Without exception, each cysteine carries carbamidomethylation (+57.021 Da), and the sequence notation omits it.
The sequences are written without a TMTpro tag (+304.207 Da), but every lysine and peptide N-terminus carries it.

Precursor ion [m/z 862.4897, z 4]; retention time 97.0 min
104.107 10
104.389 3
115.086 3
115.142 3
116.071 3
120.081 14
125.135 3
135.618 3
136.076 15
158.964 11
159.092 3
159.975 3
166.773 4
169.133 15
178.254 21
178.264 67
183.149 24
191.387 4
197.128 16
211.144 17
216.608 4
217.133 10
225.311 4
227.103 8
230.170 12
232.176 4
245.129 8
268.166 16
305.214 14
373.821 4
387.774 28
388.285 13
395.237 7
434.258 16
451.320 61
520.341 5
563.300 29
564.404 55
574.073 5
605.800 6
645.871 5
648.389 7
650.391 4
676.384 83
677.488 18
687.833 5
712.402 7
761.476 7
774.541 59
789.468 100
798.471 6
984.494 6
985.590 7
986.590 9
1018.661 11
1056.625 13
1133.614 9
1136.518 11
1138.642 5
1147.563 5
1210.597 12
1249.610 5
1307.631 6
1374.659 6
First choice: EEIIPVAPEYDKSGEYPFPLIK (prob. 0.99)
PTMs: only the fixed ones
Chemical formula: C144[13C]21H255N27[15N]6O45
Theoretical neutral mass: 3445.9206 Da
Share of listed intensity explained: 70%
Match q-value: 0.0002
From protein: Medium-chain specific acyl-CoA dehydrogenase, mitochondrial (Acadm, P45952)
Location: 58-79
Measured neutral mass: 3445.930 Da
Identified fragments:
m/z 789.468: b(4)
m/z 676.384: b(3)
m/z 451.320: y(1)
m/z 774.541: y(4)
m/z 564.404: y(2)
m/z 563.300: b(2)
m/z 387.774: y(4)^2
m/z 183.149: int. IP-CO
m/z 677.488: y(3)
m/z 211.144: int. IP
m/z 197.128: int. PV
m/z 434.258: b(1)
m/z 268.166: int. PVA
m/z 169.133: int. PV-CO
m/z 136.076: imm Y
m/z 305.214: whole tag
m/z 120.081: imm F
m/z 1056.625: b(7)
m/z 1018.661: y(6)
m/z 217.133: int. PF-CO
m/z 1133.614: b(15)^2
m/z 986.590: b(6)+i
m/z 245.129: int. PF
m/z 227.103: int. PE
m/z 985.590: b(6)
m/z 761.476: a(4)
m/z 648.389: a(3)
m/z 520.341: int. KS

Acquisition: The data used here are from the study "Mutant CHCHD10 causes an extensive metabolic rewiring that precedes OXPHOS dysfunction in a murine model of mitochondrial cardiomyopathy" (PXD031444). The sample is from Mus musculus. Conditions of this sample: material: heart. Protease: trypsin. Fragmentation by HCD; spectra measured on Orbitrap Fusion Lumos.